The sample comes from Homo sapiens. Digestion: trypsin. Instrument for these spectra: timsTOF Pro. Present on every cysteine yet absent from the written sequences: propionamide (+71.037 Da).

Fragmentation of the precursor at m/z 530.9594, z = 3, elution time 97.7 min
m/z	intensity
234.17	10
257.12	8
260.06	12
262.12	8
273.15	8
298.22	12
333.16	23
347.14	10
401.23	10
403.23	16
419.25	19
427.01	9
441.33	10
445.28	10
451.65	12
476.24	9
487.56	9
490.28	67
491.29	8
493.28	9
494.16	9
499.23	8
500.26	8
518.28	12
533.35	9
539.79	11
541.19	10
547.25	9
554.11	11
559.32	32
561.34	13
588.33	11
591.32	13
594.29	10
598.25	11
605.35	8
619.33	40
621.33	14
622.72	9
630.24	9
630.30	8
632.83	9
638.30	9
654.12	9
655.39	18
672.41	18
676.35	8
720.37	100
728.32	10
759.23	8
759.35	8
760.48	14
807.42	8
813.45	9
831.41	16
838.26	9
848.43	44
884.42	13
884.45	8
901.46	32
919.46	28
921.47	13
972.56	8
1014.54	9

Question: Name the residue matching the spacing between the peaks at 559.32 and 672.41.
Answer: A gap of 113.09 fits leucine or isoleucine (L/I), residue mass 113.08.

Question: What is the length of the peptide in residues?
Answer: Residue count: 14.

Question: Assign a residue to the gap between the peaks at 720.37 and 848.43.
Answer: The residue matching the gap of 128.06 is glutamine (Q), residue mass 128.06.

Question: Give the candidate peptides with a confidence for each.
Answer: LLANFLAQTEALMR (prob. 99%)

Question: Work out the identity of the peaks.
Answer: 262.12 NF internal | 298.22 b3 | 333.16 ANF internal | 419.25 y3 | 490.28 y4 | 559.32 b5 | 619.33 y5 | 655.39 b6-NH3 | 672.41 b6 | 720.37 y6 | 831.41 y7-NH3 | 848.43 y7 | 901.46 y8-H2O | 919.46 y8 | 972.56 b9 | 1014.54 y9-H2O

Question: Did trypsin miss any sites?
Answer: No site was missed.

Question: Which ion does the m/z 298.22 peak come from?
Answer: m/z 298.22 is identified as b3, representing the first 3 residues (LLA), charge 1+.

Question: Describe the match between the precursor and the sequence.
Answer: Computed m/z 530.9606, giving -2.2 ppm error.

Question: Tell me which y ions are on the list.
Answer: y3, y4, y5, y6, y7 and y8.